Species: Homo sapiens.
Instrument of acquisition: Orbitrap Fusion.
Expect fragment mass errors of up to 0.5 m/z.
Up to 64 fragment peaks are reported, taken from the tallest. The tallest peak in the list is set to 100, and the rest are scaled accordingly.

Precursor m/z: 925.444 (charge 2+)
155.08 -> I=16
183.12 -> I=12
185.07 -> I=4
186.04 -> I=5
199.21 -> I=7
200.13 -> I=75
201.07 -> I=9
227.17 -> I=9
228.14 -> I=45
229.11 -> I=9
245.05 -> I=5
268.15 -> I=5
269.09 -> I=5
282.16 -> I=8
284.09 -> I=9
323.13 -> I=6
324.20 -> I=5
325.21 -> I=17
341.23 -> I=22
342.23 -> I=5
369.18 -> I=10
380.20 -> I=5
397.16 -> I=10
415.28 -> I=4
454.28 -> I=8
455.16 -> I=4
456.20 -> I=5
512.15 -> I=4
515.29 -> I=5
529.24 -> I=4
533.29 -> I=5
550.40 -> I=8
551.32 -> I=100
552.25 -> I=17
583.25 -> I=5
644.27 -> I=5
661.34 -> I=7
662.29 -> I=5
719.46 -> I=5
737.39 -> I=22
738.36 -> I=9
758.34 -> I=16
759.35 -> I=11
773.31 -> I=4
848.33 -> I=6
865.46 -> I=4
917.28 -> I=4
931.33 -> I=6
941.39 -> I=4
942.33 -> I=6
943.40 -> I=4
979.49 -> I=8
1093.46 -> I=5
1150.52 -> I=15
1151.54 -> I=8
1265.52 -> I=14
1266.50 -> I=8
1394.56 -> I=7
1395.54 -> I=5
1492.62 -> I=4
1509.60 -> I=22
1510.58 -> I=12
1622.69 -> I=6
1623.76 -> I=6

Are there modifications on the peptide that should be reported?
The answer is yes: a heavy SILAC label on K16.

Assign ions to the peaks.
y5 (551.32), a2 (200.13), b2 (228.14), b3 (341.23), y6 (737.39), y13 (1509.60), y5 isotope (552.25), y3 (325.21), y1 (155.08), y10 (1150.52), y11 (1265.52), y13 isotope (1510.58), y6 isotope (738.36), y8 (979.49), y11 isotope (1266.50), y10 isotope (1151.54), y4 (454.28), y12 (1394.56), b3-H2O (323.13), y14 (1622.69), y14 isotope (1623.76), y7-NH3 (848.33), y12 isotope (1395.54), y5-H2O (533.29), y9 (1093.46), y2 (268.15), b4 (456.20), y6-H2O (719.46), y7 (865.46), y13-NH3 (1492.62)

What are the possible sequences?
NLIDEDGNNQWPEGLK[Label:13C(6)15N(2)] 99%

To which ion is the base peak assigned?
Identity of m/z 551.32: y5 - the last 5 residues (PEGLK), charge 1+.